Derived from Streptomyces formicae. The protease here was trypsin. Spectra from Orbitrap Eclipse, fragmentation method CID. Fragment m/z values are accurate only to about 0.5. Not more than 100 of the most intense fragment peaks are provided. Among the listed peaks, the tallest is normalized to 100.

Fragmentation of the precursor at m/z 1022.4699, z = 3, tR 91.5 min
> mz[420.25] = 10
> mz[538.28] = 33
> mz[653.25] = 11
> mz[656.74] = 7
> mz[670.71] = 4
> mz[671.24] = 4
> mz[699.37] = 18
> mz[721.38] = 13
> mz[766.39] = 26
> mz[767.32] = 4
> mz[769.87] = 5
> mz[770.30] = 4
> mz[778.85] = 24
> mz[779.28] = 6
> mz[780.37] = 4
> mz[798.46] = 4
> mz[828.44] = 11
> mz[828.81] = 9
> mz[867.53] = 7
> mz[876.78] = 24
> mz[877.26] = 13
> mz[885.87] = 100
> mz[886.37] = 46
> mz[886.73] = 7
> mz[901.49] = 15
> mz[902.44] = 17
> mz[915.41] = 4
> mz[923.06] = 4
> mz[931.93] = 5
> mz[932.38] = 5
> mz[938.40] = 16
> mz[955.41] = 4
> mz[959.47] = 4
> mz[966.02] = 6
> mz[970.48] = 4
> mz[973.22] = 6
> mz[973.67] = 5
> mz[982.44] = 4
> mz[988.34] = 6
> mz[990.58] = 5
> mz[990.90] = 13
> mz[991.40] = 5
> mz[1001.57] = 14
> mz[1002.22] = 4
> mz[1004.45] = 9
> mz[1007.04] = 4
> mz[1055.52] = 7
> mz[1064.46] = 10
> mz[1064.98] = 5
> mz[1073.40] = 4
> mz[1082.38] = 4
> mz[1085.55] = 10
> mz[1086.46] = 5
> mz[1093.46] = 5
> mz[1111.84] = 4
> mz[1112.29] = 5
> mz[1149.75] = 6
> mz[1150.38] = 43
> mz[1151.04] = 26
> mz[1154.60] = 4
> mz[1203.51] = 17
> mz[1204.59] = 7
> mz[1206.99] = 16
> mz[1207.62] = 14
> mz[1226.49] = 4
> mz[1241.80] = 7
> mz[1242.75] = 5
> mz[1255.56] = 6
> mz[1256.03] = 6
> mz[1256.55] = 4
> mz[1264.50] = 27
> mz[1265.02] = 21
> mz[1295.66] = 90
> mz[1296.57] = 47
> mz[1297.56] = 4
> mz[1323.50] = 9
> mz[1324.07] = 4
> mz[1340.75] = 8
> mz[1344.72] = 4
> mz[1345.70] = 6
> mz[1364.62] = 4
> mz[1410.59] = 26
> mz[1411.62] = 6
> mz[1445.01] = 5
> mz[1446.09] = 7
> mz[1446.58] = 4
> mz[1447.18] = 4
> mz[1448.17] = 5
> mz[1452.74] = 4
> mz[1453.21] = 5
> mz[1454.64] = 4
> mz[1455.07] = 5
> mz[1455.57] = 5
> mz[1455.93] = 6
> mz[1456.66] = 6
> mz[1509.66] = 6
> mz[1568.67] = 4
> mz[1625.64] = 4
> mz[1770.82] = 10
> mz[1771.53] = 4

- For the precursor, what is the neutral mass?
  First m/z − 1.00728, then × 3: 3064.388 Da.

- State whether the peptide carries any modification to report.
  Yes. Modification(s): a TMTpro tag on the N-terminus.

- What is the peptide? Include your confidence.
  [TMTpro]-DFGYDVSDHTDVDPLFGDLDTFDR - 99%

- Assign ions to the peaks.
  885.87 b13++; 1295.66 y11+; 1296.57 y11+ M+1; 1150.38 b18++; 538.28 y4+; 1264.50 b20++; 1410.59 y12+; 766.39 y6+; 778.85 b11++; 876.78 b13-H2O++ or y23-H2O+++; 1203.51 b8+; 902.44 b5+; 938.40 y8+; 1206.99 b19++; 1001.57 b6+; 990.90 b15++; 721.38 b10++; 653.25 y5+; 828.44 b12++; 1064.46 b16++; 1770.82 b13+; 1085.55 y9+; 420.25 b1+; 1323.50 y23++; 1340.75 b9+; 1204.59 b8+ M+1; 1509.66 y13+; 1411.62 y12+ M+1; 931.93 y16++; 1086.46 y9+ M+1; 767.32 y6+ M+1

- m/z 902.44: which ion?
  m/z 902.44 represents b5+, namely the first 5 residues (DFGYD), charge 1+.

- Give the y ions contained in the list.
  y4, y5, y6, y8, y9, y11, y12, y13, y16 and y23.

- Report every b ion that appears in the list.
  b1, b5, b6, b8, b9, b10, b11, b12, b13, b15, b16, b18, b19 and b20.

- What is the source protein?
  Alpha-glucosidase/glycosyl hydrolase (KY5_0699, A0A291Q2K4), residues 64 to 87.